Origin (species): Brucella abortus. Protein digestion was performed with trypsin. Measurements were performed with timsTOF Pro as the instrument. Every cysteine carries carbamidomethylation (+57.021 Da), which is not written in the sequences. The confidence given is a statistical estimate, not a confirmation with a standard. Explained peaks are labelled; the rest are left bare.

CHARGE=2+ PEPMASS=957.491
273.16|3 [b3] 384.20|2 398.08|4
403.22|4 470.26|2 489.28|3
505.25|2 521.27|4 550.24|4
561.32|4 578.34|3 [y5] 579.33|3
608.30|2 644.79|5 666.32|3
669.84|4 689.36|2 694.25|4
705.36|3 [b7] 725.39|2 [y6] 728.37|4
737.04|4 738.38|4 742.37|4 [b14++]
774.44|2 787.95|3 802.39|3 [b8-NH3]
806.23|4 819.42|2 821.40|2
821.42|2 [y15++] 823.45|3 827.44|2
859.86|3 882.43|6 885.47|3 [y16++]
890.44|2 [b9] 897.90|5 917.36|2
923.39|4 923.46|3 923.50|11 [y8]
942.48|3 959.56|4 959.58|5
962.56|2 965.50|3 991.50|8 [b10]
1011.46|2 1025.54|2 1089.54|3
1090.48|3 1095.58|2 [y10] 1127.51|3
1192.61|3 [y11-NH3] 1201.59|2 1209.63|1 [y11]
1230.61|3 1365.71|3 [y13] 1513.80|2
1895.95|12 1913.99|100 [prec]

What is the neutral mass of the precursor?
1912.967 Da, where the mass equals 2 times (m/z − 1.00728).

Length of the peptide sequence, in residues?
Its length is 18 residues.

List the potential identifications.
GSKEFGVNATPTFFINGK
Estimated confidence: confident, 99%
Competing matches: none found